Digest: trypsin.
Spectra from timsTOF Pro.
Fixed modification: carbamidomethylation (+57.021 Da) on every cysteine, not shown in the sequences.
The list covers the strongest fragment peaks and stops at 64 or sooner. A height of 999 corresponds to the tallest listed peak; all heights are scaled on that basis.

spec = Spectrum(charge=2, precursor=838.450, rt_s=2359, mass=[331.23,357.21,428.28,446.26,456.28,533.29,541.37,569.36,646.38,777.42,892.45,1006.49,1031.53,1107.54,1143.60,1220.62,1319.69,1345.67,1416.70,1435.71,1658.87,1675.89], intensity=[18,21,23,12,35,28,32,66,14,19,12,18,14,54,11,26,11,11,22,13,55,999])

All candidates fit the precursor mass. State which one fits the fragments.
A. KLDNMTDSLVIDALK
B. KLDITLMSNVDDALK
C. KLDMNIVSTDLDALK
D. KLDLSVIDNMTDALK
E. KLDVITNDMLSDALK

The peptide is KLDVITNDMLSDALK (E).

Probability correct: 0.99
Assignments:
331.23 y3
357.21 b3
428.28 a4
446.26 y4
456.28 b4
533.29 y5
541.37 a5
569.36 b5
646.38 y6
777.42 y7
892.45 y8
1006.49 y9
1107.54 y10
1143.60 b10
1220.62 y11
1319.69 y12
1345.67 b12
1416.70 b13
1675.89 precursor